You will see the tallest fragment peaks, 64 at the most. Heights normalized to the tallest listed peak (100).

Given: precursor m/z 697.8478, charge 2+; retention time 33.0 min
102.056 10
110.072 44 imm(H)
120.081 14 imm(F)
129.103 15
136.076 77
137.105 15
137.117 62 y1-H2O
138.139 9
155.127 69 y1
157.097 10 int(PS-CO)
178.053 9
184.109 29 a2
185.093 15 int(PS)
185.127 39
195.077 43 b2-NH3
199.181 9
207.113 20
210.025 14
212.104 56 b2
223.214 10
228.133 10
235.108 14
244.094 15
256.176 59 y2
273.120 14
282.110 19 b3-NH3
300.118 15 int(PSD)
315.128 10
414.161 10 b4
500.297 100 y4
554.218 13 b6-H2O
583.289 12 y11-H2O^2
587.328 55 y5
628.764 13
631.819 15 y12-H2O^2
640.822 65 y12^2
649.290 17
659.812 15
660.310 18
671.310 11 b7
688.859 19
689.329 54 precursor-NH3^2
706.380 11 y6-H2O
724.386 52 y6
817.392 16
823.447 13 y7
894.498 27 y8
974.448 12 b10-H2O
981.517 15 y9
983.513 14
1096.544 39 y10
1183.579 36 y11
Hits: {"NPSDSAVHSPFTK[Label:13C(6)15N(2)]": "99%"}
Modified residues: a heavy SILAC label on K13; Precursor mass error: +6.7 ppm; Explained intensity: 71%; Backbone bonds with an ion: 11 of 12; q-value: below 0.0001; Observed mass: 1393.681 Da; Stretches of unproven order: P10-F11

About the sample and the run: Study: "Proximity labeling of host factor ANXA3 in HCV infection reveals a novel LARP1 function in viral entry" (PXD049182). Sample details: organism: Homo sapiens; hepatitis C virus; strain: Huh7.5; material: cell lysate streptavidin pull-down; extract: biotinylated proteins, streptavidin enrichment, in-gel trypsin digest. Proteins were digested with trypsin. The instrument was Q Exactive, and the fragmentation method was HCD.